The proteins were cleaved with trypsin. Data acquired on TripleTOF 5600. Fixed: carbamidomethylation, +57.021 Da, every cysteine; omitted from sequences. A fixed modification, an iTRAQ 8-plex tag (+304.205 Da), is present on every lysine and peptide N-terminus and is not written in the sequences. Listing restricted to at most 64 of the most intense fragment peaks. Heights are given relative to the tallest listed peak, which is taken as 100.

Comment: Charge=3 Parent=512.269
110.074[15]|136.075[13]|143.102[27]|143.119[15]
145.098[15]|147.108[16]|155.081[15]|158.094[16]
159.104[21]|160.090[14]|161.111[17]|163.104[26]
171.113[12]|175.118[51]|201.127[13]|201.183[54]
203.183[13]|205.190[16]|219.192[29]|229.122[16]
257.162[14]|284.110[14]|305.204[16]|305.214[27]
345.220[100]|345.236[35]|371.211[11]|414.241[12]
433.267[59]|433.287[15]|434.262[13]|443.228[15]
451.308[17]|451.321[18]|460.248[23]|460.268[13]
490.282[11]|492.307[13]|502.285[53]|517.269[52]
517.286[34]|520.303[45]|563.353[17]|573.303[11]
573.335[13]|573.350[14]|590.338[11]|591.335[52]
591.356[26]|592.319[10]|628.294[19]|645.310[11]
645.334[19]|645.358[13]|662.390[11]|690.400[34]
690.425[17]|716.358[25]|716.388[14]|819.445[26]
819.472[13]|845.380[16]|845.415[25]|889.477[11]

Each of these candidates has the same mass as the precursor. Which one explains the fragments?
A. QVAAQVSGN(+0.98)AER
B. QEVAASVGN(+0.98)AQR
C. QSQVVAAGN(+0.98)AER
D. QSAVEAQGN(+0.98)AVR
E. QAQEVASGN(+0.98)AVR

D
Number of matched b and y ions: 2 for A, 3 for B, 3 for C, 12 for D and 5 for E.

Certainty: secure
Ion assignments:
- 158.094: y1-NH3
- 171.113: int. AV
- 175.118: y1
- 257.162: y2-NH3
- 345.220: y3
- 433.267: b1
- 443.228: y4-NH3
- 460.248: y4
- 492.307: a2
- 502.285: b2-H2O
- 517.269: y5
- 520.303: b2
- 563.353: a3
- 573.335: b3-H2O
- 591.335: b3
- 628.294: y6-NH3
- 645.334: y6
- 690.400: b4
- 716.358: y7
- 819.445: b5
- 845.415: y8